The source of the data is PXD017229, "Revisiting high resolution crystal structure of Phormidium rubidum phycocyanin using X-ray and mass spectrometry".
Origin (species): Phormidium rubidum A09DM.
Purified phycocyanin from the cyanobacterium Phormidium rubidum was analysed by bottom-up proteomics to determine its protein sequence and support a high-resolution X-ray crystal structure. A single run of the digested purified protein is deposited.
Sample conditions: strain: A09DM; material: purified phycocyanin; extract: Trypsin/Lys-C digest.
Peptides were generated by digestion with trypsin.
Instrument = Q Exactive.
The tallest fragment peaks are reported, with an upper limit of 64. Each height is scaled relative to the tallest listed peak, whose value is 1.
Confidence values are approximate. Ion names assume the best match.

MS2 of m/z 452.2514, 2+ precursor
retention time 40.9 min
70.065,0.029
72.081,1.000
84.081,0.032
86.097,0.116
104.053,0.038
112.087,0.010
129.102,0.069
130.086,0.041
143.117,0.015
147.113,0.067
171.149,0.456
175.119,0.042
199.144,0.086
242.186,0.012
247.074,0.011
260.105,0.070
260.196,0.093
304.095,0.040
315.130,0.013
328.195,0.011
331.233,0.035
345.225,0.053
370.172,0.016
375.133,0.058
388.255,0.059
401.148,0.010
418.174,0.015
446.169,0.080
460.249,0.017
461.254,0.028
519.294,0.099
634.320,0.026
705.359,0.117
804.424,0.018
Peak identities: 147.113 -> y1, 260.196 -> y2, 331.233 -> y3, 388.255 -> y4, 519.294 -> y5, 634.320 -> y6, 705.359 -> y7, 804.424 -> y8, 199.144 -> b2, 129.102 -> y1-18, 130.086 -> y1-17, 171.149 -> a2, 242.186 -> a3, 247.074 -> int. DM, 260.105 -> int. MGA, 304.095 -> int. DMG, 375.133 -> int. ADMG, 72.081 -> immonium V, 84.081 -> immonium K-17, 86.097 -> immonium L/I, 104.053 -> immonium M
Peptide candidates:
* VVADMGALK (99%)
Formula: C39H70N10O12S | Monoisotopic mass: 902.4895 Da | Error: -1.4 ppm | Share of listed intensity explained: 88% | Bonds covered: 8 of 8 | From protein: Phycoerythrin Beta subunit (cpeB, A0A0E4G455) | Measured neutral mass: 902.488 Da | Residues whose order the peaks leave open: none